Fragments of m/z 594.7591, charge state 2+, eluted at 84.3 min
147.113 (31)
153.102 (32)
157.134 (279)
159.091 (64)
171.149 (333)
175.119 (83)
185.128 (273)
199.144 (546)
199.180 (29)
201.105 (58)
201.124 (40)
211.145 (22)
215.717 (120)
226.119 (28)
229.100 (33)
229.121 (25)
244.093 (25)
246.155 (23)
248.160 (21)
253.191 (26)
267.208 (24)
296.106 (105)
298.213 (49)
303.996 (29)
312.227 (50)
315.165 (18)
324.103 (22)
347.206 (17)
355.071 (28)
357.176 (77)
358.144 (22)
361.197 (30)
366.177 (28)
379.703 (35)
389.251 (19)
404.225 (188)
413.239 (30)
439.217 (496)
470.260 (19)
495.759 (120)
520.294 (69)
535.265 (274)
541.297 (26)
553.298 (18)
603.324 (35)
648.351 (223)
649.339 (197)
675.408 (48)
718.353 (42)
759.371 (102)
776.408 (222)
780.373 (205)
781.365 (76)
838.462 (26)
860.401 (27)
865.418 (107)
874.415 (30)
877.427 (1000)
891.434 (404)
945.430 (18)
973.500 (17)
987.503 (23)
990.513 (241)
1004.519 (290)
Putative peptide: C(cam)YFDIEWR
Confidence in the match: 90%
Theoretical neutral mass: 1187.5070 Da | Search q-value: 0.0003
What each peak is: y1 (175.119), y2 (361.197), y4 (603.324), y5 (718.353), y6 (865.418), b2 (324.103), a2 (296.106), immonium W (159.091)

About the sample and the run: Species sampled: Bos taurus. Experimental condition: material: testes parenchyma. The proteins underwent trypsin digestion. Fragmentation was carried out by HCD, with Q Exactive as the instrument.